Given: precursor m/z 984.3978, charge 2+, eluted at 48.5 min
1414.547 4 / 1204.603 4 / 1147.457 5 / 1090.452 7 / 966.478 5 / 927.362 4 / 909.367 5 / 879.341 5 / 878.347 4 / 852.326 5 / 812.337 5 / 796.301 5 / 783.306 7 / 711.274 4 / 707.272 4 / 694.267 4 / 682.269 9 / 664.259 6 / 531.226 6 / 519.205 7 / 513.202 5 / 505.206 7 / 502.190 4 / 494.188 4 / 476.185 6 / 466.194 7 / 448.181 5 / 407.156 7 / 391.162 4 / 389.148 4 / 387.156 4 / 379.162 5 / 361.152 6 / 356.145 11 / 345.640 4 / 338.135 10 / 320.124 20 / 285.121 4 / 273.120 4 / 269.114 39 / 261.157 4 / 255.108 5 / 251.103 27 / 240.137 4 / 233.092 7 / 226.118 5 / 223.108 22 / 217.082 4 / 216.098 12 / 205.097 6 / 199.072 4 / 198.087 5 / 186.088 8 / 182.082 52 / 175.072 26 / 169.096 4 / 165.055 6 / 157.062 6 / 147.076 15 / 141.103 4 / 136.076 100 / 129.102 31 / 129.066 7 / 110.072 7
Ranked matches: {"YSQSTDTSGYGQSSYSSY": "99%"}
Monoisotopic mass: 1966.7705 Da | Precursor mass error: +5.4 ppm | Intensity explained: 66% | Cleavages seen: 11 of 17 | Species: Homo sapiens | Observed mass: 1966.781 Da | Order not shown by the fragments: Y1-S2, T5-D6, T7-G9, Q12-S14
Matched peaks:
136.08,Imm-Y
182.08,y1
269.11,y2
251.10,b2
175.07,int(SS)
223.11,a2
147.08,int(SS-CO)
216.10,int(SQ)
356.15,y3
338.14,y3-H2O
682.27,b6
186.09,int(GQ)
519.21,y4
466.19,b4
233.09,b2-H2O
361.15,b3-H2O
664.26,b6-H2O
157.06,int(SS-H2O)
448.18,b4-H2O
198.09,int(SQ-H2O)
255.11,int(GQS-H2O)
379.16,b3
1147.46,b11
909.37,b9-H2O
878.35,y8
217.08,int(TD)
273.12,int(GQS)
927.36,b9
199.07,int(TD-H2O)

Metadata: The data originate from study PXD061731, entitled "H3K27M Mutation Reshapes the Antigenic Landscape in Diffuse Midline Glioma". The sample originates from Homo sapiens. Digestion protocol: none (no protease). Setup: Orbitrap Exploris 480, HCD.